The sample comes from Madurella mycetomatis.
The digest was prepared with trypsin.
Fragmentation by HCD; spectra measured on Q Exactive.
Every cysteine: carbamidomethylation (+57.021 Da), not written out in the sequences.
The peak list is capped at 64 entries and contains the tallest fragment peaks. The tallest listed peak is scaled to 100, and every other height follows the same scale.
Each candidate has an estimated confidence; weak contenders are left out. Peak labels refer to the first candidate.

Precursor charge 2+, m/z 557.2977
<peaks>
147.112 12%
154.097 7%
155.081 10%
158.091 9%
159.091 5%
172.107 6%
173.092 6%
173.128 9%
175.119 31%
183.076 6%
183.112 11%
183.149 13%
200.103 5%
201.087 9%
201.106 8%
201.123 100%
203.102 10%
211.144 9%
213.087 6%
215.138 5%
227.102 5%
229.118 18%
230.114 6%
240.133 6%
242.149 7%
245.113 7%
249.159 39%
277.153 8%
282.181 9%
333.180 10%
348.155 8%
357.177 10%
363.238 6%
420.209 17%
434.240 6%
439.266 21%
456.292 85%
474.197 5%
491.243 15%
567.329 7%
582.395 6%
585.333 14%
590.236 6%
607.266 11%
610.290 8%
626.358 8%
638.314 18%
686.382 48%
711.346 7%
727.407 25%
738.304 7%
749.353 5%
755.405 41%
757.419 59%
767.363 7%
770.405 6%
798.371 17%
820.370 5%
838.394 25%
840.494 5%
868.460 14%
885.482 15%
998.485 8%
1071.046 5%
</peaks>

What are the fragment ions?
y1 +R: 175.12
y4 +PLA: 456.29
y5 +E: 585.33
y6 +T: 686.38
y7 +A: 757.42
y8 +Q: 885.48
b2 +DL: 229.12
b3 +Q: 357.18
y1-NH3: 158.09
y4-NH3: 439.27
y5-H2O: 567.33
y8-NH3: 868.46
y8-H2O^2: 434.24
a2: 201.12
AT-H2O internal: 155.08
QA-CO internal: 172.11
AT internal: 173.09
PL-CO internal: 183.15
QA internal: 200.10
PL internal: 211.14
EP internal: 227.10
LQ internal: 242.15
PLA internal: 282.18

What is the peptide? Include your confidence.
- DLQATEPLAR - 99%

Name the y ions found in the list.
y1, y4, y5, y6, y7 and y8.